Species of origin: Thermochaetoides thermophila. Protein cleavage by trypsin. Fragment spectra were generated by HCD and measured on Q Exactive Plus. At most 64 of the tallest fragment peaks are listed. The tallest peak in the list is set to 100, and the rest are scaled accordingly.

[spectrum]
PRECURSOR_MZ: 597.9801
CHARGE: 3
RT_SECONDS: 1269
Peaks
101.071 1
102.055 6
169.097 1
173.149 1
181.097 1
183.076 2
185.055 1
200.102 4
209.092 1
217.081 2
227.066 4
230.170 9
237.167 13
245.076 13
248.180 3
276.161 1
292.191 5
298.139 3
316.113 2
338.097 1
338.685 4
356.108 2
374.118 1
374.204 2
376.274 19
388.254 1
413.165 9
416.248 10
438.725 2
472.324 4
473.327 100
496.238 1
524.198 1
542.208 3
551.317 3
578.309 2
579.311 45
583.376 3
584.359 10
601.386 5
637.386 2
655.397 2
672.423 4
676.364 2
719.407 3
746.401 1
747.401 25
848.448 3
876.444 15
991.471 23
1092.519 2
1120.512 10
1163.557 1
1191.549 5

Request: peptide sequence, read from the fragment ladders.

Precursor: m/z 597.9801; charge: 3+; neutral mass: 1790.918 Da.

From the C-terminus, the y series, with water plus one proton (19.018) as its origin:
y1 376.274: +357.256 = K(+229.16)
y2 473.327: +97.053 = P
y3 601.386: +128.059 = Q
y4 672.423: +71.037 = A
From the last y ion to the whole peptide (MH+): 1119.50 = a gap, left open

b series, N-terminal end first, starting from the mass of a proton (1.007):
b1 416.248: +415.241 = W with the terminal +229.16
b2 579.311: +163.063 = Y
b3 676.364: +97.053 = P
b4 747.401: +71.037 = A
b5 876.444: +129.043 = E
b6 991.471: +115.027 = D
b7 1120.512: +129.041 = E
b8 1191.549: +71.037 = A
From the final b ion to the full peptide (MH+, water subtracted): 582.37 = a gap, left open

So the match is (tmt)-WYPAEDEAQPK(tmt), and its mass works out to 1790.924 Da.

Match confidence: very high, 99%
Peak annotations: 101.071: Q immonium; 102.055: E immonium; 169.097: int(PA); 200.102: int(AQ); 217.081: int(ED-CO); 227.066: int(ED-H2O); 230.170: cleaved tag; 237.167: y2++; 245.076: int(ED); 298.139: int(PAE); 316.113: int(AED); 356.108: int(EDE-H2O); 374.118: int(EDE); 376.274: y1; 388.254: a1; 413.165: int(PAED); 416.248: b1; 473.327: y2; 542.208: int(PAEDE); 551.317: a2; 579.311: b2; 583.376: y3-H2O; 584.359: y3-NH3; 601.386: y3; 655.397: y4-NH3; 672.423: y4; 676.364: b3; 719.407: a4; 747.401: b4; 848.448: a5; 876.444: b5; 991.471: b6; 1092.519: a7; 1120.512: b7; 1163.557: a8; 1191.549: b8